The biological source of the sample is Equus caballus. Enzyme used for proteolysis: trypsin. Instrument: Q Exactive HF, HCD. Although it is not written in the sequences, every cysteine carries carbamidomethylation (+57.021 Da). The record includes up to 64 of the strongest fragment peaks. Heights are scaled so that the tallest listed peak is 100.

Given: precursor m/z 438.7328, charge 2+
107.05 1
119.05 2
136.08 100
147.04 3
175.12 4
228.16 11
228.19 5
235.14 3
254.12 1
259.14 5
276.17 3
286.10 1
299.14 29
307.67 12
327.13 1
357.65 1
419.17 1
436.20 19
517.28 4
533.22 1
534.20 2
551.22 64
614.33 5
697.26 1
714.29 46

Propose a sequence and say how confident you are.
YVPPGSTR
Conf.: secure

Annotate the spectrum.
175.12 = y_1; 276.17 = y_2; 517.28 = y_5; 259.14 = y_5++; 614.33 = y_6; 307.67 = y_6++; 235.14 = a_2; 136.08 = imm(Y)

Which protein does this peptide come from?
Mucin-1 (MUC1, A0A9L0TKZ3), residues 784 to 791.

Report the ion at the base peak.
You are looking at imm(Y) at m/z 136.08, which corresponds to the immonium ion of tyrosine.

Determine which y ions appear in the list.
y1, y2, y5 and y6.